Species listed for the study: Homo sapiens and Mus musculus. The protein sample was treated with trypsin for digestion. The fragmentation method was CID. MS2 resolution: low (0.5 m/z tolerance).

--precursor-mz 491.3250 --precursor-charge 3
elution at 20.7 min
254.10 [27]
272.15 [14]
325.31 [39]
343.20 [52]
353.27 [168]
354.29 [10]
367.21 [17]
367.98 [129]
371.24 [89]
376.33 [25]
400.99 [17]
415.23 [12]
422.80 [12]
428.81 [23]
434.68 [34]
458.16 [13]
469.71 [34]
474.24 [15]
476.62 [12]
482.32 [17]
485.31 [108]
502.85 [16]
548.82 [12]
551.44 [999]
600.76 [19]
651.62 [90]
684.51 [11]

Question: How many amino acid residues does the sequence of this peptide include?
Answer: Residues: 10.

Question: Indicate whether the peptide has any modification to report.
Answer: Yes. Present: a TMT 6/10/11-plex tag on K9 and a TMT 6/10/11-plex tag on K10.

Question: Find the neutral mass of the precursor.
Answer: The neutral mass is 1470.953 Da, from (m/z − 1.00728) × 3.

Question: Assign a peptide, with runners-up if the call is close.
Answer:
  VATVPGTLK(+229.16)K(+229.16) (prob. 99%)

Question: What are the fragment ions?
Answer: 343.20 -> a4, 353.27 -> b4-18, 354.29 -> b4-18 13C, 371.24 -> b4, 376.33 -> y1, 434.68 -> y8^3, 485.31 -> p-18^3, 551.44 -> y6^2, 651.62 -> y8^2

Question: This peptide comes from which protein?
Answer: Large ribosomal subunit protein uL30 (Rpl7, P14148, Mus musculus), residues 11 to 20.